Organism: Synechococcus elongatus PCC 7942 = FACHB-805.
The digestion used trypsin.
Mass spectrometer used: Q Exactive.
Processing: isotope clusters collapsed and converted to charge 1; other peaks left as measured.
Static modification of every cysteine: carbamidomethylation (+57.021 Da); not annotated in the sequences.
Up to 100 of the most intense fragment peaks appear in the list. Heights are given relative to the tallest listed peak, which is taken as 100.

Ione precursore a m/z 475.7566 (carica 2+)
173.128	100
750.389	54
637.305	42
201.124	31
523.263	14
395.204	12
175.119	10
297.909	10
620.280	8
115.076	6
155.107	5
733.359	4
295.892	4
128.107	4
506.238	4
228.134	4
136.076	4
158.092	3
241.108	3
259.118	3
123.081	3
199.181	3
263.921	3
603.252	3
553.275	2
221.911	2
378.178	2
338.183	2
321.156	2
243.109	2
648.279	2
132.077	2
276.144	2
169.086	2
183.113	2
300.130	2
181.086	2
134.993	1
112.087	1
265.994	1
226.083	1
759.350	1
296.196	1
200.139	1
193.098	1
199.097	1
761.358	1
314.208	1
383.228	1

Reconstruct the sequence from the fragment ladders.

Precursor: m/z 475.7566; charge: 2+; neutral mass: 949.499 Da.

The y series goes from the C-terminus, and its starting value is water plus a proton (19.018):
y1 175.119: +156.101 = R
y2 338.183: +163.064 = Y
y3 395.204: +57.021 = G
y4 523.263: +128.059 = Q
y5 637.305: +114.042 = N
y6 750.389: +113.084 = L/I
Step from the final y ion to the whole peptide (MH+): 200.12 = possibly L/I + S, or T + V

b series from the N-terminal end, starting value H+ (1.007):
b2 201.124: +200.117 = possibly L/I + S, or T + V
b3 314.208: +113.084 = L/I

From these steps alone: <gap 200.117>LNQGYR. Read L as L or I.

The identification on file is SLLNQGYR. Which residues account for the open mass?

SL weighs 200.116, for the gap of 200.117.
The whole peptide comes to 949.498 Da, against 949.499 measured.

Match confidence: very high
Peak identities: imm. R-NH3 (112.09), imm. Y (136.08), y1-NH3 (158.09), a2 (173.13), y1 (175.12), b2-H2O (183.11), LN-CO internal (200.14), b2 (201.12), LN internal (228.13), NQ internal (243.11), b3-H2O (296.20), NQG internal (300.13), b3 (314.21), y2-NH3 (321.16), y2 (338.18), y3-NH3 (378.18), y3 (395.20), y4-NH3 (506.24), y4 (523.26), y5-NH3 (620.28), y5 (637.31), y6-NH3 (733.36), y6 (750.39)